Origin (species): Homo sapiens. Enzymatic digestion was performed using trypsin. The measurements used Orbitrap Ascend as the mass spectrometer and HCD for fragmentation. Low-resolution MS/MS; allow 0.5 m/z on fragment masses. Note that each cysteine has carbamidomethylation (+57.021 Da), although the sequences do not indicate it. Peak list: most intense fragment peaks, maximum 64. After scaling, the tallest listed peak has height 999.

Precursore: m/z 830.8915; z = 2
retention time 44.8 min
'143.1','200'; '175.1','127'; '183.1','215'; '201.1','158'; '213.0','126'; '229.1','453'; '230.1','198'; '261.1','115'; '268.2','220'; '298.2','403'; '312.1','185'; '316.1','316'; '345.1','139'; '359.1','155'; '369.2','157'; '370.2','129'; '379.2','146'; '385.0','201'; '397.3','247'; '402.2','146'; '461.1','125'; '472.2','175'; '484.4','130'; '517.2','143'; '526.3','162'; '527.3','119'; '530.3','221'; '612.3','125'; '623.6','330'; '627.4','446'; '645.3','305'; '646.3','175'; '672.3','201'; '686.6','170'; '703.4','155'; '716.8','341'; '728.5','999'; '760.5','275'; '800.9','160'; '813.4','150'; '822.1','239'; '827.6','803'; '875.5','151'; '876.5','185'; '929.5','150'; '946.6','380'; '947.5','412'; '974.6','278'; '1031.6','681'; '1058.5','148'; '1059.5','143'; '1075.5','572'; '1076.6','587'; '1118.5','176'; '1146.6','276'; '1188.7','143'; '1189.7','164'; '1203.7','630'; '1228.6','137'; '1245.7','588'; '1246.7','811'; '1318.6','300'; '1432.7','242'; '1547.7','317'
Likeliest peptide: IDNDGDGFVTTEELK[+8.0142] [high, 99%]
Mods: a heavy SILAC label on K15 | Calculated monoisotopic mass: 1659.7719 Da | Mass error: -2.1 ppm | Intensity explained: 46% | Bonds covered: 13 of 14 | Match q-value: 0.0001 | From protein: Reticulocalbin-1 (RCN1, Q15293) | Species: Homo sapiens | Measured neutral mass: 1659.768 Da | Stretches of unproven order: L14-K15
Explained peaks: 201.1 (a2), 229.1 (b2), 268.2 (y2), 379.2 (y3-H2O), 397.3 (y3), 526.3 (y4), 612.3 (b6-H2O), 627.4 (y5), 716.8 (y13++), 728.5 (y6), 822.1 (parent-H2O++), 827.6 (y7), 974.6 (y8), 1031.6 (y9), 1118.5 (b11-NH3), 1146.6 (y10), 1203.7 (y11), 1246.7 (b12-H2O), 1318.6 (y12), 1432.7 (y13), 1547.7 (y14)